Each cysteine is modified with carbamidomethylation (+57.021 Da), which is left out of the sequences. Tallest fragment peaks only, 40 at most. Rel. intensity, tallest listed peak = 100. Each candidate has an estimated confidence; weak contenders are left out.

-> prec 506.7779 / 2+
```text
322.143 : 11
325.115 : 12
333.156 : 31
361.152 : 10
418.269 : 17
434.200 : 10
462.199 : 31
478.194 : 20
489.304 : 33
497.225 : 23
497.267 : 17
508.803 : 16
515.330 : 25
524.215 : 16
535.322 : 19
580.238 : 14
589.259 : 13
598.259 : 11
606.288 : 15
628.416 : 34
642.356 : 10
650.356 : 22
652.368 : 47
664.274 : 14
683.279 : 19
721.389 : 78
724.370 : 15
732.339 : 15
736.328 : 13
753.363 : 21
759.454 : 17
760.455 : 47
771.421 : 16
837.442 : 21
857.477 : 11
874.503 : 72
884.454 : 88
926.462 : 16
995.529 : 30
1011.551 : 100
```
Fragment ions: 535.322 -> y4 | 650.356 -> y5 +D | 721.389 -> y6 +A | 884.454 -> y7 +Y | 606.288 -> b5 | 753.363 -> b6 +F | 589.259 -> b5-17 | 736.328 -> b6-17 | 462.199 -> int(ADQF) | 478.194 -> int(YADQ)
Match: KYADQFLK (prob. 99%)
Error: +2.3 ppm
Bond coverage: 6 of 7
Measured neutral mass: 1011.541 Da
Residues the ladder does not order: L7-K8

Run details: Taxonomy: Adineta vaga. Recorded for this sample: material: whole animal soluble protein extract. Protein cleavage by trypsin. MS/MS acquired on timsTOF Pro.